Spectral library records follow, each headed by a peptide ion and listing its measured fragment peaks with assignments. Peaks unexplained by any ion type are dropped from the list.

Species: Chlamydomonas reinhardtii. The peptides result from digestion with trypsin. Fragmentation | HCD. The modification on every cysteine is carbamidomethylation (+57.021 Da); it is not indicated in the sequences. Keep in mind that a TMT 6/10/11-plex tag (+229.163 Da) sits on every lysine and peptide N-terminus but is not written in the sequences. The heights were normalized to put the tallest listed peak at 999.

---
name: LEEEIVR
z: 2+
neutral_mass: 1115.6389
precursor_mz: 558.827
msms:
  112.087: 65  # R-NH3 immonium
  157.108: 22  # y(1)-H2O+
  158.092: 153  # y(1)-NH3+
  175.119: 674  # y(1)+
  215.139: 28  # int(EI-CO)
  225.123: 37  # int(EI-H2O)
  230.170: 370  # tag ion
  241.082: 34  # int(EE-H2O)
  243.133: 21  # int(EI)
  257.160: 118  # y(2)-NH3+
  259.092: 51  # int(EE)
  274.186: 57  # y(2)+
  315.258: 78  # a(1)+
  343.253: 115  # b(1)+
  370.124: 23  # int(EEE-H2O)
  370.243: 19  # y(3)-NH3+
  372.176: 24  # int(EEI)
  387.270: 169  # y(3)+
  388.135: 46  # int(EEE)
  444.300: 34  # a(2)+
  472.296: 157  # b(2)+
  501.218: 22  # int(EEEI)
  516.313: 154  # y(4)+
  549.820: 34  # precursor-H2O++
  573.344: 54  # a(3)+
  601.338: 258  # b(3)+
  645.355: 140  # y(5)+
  702.385: 174  # a(4)+
  712.370: 19  # b(4)-H2O+
  730.380: 999  # b(4)+
  774.398: 129  # y(6)+
  815.469: 93  # a(5)+
  843.464: 395  # b(5)+
Estimated probability: 99%

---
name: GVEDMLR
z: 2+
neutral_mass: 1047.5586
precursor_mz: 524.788
msms:
  112.087: 78  # R-NH3 immonium
  158.092: 137  # y(1)-NH3+
  175.118: 628  # y(1)+
  217.136: 46  # int(ML-CO)
  230.169: 305  # tag ion
  245.076: 29  # int(ED)
  245.131: 23  # int(ML)
  247.074: 13  # int(DM)
  271.176: 75  # y(2)-NH3+
  287.191: 95  # b(1)+
  288.202: 41  # y(2)+
  344.144: 30  # int(VED)
  358.263: 55  # a(2)+
  386.258: 109  # b(2)+
  402.215: 29  # y(3)-NH3+
  419.242: 428  # y(3)+
  487.305: 37  # a(3)+
  515.301: 116  # b(3)+
  534.268: 78  # y(4)+
  630.327: 999  # b(4)+
  733.371: 59  # a(5)+
  761.368: 301  # b(5)+
Estimated probability: 98%

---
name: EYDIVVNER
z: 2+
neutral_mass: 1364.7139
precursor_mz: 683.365
msms:
  112.087: 73  # R-NH3 immonium
  136.075: 43  # Y immonium
  158.092: 76  # y(1)-NH3+
  175.118: 579  # y(1)+
  213.159: 27  # int(IV)
  214.118: 33  # int(VN)
  216.097: 32  # int(NE-CO)
  226.081: 28  # int(NE-H2O)
  230.169: 393  # tag ion
  244.092: 70  # int(NE)
  279.097: 25  # int(YD)
  287.134: 57  # y(2)-NH3+
  304.160: 83  # y(2)+
  331.216: 204  # a(1)+
  343.160: 25  # int(VNE)
  359.211: 262  # b(1)+
  392.180: 46  # int(YDI)
  401.176: 136  # y(3)-NH3+
  418.202: 76  # y(3)+
  491.249: 29  # int(YDIV)
  494.279: 40  # a(2)+
  500.243: 42  # y(4)-NH3+
  517.271: 82  # y(4)+
  522.274: 79  # b(2)+
  616.338: 94  # y(5)+
  637.300: 999  # b(3)+
  674.358: 46  # precursor-H2O++
  722.390: 37  # a(4)+
  729.422: 540  # y(6)+
  750.384: 672  # b(4)+
  821.457: 63  # a(5)+
  827.422: 32  # y(7)-NH3+
  844.449: 111  # y(7)+
  849.452: 533  # b(5)+
  948.520: 168  # b(6)+
  1007.512: 266  # y(8)+
  1062.561: 65  # b(7)+
Estimated probability: 99%